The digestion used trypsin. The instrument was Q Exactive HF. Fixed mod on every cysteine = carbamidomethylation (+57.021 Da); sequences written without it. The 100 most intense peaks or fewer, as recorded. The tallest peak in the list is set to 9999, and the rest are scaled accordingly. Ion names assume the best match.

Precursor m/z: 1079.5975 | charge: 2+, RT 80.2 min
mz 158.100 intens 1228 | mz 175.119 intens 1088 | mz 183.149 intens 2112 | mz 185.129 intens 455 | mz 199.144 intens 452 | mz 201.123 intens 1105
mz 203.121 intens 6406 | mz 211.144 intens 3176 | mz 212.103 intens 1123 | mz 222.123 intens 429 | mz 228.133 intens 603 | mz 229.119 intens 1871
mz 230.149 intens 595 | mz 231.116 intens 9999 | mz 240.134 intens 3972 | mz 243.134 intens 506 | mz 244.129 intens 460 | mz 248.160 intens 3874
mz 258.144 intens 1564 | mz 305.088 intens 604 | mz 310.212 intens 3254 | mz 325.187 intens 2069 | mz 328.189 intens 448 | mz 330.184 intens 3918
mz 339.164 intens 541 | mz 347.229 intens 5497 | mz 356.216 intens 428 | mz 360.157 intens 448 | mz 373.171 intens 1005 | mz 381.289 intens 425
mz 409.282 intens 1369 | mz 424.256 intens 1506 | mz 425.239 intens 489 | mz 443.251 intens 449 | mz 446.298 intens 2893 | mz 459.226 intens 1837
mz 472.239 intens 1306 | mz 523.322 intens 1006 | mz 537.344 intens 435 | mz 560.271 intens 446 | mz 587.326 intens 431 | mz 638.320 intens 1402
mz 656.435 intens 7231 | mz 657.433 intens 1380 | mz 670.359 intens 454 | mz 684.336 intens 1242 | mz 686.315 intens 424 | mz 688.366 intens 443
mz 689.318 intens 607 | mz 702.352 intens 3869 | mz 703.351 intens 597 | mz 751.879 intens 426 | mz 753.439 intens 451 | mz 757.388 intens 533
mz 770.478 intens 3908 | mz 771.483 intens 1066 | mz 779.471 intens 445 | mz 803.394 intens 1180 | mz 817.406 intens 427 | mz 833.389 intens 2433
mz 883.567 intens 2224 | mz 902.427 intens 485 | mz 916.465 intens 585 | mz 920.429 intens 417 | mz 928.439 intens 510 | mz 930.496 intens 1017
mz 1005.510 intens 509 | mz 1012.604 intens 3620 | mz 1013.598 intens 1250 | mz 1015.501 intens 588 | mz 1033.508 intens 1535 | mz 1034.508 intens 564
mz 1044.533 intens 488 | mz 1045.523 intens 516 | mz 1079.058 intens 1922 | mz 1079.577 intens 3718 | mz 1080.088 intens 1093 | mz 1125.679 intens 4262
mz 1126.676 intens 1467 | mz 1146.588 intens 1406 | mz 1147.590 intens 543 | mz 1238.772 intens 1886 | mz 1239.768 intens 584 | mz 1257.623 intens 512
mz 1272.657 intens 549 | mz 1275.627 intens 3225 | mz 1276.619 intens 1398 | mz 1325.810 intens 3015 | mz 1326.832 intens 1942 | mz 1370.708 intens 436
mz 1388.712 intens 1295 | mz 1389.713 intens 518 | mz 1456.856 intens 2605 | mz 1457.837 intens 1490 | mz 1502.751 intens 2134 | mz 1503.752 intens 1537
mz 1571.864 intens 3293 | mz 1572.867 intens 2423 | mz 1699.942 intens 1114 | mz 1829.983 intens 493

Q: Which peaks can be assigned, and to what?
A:
| m/z | ion |
|---|---|
| 183.149 | int(PL-28) |
| 199.144 | int(VV) |
| 201.123 | int(SL) |
| 203.121 | a2 |
| 211.144 | int(PL) |
| 212.103 | int(NP) |
| 228.133 | int(IN) |
| 229.119 | int(VE) |
| 230.149 | y2-18 |
| 231.116 | b2 |
| 240.134 | int(EK-18) |
| 243.134 | int(LE) |
| 244.129 | int(KD) |
| 248.160 | y2 |
| 258.144 | int(EK) |
| 310.212 | int(PLV) |
| 325.187 | int(INP) |
| 328.189 | int(VVE) |
| 330.184 | b3 |
| 347.229 | y3 |
| 356.216 | int(LLE) |
| 373.171 | int(EKD) |
| 409.282 | int(PLVV) |
| 424.256 | int(NPLV) |
| 443.251 | int(SLLE) |
| 446.298 | y4 |
| 459.226 | b4 |
| 472.239 | int(VEKD) |
| 587.326 | b5 |
| 638.320 | b11(2+) |
| 656.435 | y6 |
| 657.433 | y6 isotope |
| 684.336 | b6-18 |
| 702.352 | b6 |
| 703.351 | b6 isotope |
| 751.879 | b13(2+) |
| 753.439 | y7-17 |
| 770.478 | y7 |
| 771.483 | y7 isotope |
| 833.389 | b7 |
| 883.567 | y8 |
| 920.429 | b8 |
| 1005.510 | a9 |
| 1012.604 | y9 |
| 1013.598 | y9 isotope |
| 1015.501 | b9-18 |
| 1033.508 | b9 |
| 1034.508 | b9 isotope |
| 1125.679 | y10 |
| 1126.676 | y10 isotope |
| 1146.588 | b10 |
| 1147.590 | b10 isotope |
| 1238.772 | y11 |
| 1239.768 | y11 isotope |
| 1257.623 | b11-18 |
| 1275.627 | b11 |
| 1325.810 | y12 |
| 1370.708 | b12-18 |
| 1388.712 | b12 |
| 1389.713 | b12 isotope |
| 1456.856 | y13 |
| 1502.751 | b13 |
| 1503.752 | b13 isotope |
| 1571.864 | y14 |
| 1572.867 | y14 isotope |
| 1699.942 | y15 |

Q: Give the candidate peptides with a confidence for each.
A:
1) MVVEKDMSLLEINPLVVTK, probability 0.99